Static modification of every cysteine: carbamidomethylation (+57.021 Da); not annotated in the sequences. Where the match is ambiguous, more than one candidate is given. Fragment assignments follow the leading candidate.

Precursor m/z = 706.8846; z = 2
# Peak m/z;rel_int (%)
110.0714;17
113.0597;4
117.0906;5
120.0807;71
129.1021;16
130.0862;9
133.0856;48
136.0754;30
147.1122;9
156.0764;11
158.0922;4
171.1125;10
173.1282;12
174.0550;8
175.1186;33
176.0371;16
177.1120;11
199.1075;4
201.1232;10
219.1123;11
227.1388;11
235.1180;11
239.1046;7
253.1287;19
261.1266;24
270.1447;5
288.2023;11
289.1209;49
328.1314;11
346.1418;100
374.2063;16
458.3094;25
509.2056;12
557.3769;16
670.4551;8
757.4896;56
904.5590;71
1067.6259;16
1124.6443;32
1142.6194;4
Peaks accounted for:
y1+ 175.1186
y2+ 288.2023
y4+ 458.3094
y5+ 557.3769
y6+ 670.4551
y7+ 757.4896
y8+ 904.5590
y9+ 1067.6259
y10+ 1124.6443
b1+ 176.0371
b2+ 289.1209
b3+ 346.1418
b4+ 509.2056
y1-NH3+ 158.0922
b3-H2O+ 328.1314
a2+ 261.1266
int(LG) 171.1125
int(SL-CO) 173.1282
int(SL) 201.1232
immonium F 120.0807
immonium Y 136.0754
Best candidate: (fo)-M(ox)LGYFSLVGLLR, high
Molecular formula: C66H105N15O17S
Calculated mass: 1411.7534 Da
Error: +0.9 ppm
Share of listed intensity explained: 73%
Cleavages seen: 10 of 11
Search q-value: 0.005
Precursor neutral mass: 1411.755 Da
Order taken from the database: G9-L10

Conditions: Organisms in this study: Spodoptera frugiperda and Trichoplusia ni. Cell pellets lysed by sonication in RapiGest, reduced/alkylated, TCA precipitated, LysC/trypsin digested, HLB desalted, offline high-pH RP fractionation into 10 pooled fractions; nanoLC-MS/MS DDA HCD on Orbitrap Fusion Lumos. Sample details: strain: Sf21; material: cells; extract: tryptic peptides, high pH reversed-phase prefractionated; method: MaxQuant Andromeda peak list, HCD FTMS. Digestion: trypsin. Where isotope peaks gave a fragment's charge, it was converted to its singly charged m/z.